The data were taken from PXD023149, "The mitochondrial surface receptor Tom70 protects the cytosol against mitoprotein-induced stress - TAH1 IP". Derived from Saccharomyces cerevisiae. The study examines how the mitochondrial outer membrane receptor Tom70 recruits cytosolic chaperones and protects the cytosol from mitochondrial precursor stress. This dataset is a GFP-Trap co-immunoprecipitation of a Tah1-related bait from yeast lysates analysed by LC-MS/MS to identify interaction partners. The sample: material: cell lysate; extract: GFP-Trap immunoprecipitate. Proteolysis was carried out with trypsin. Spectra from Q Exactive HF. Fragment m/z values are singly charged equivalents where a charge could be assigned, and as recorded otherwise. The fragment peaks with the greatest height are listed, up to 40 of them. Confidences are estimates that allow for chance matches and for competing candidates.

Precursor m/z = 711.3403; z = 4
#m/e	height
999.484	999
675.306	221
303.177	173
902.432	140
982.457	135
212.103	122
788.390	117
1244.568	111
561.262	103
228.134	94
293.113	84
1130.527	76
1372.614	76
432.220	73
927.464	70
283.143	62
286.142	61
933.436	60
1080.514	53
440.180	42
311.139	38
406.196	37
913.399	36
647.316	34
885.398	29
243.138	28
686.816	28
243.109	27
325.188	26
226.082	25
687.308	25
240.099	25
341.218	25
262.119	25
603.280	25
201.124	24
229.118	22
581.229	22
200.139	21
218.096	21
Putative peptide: unknown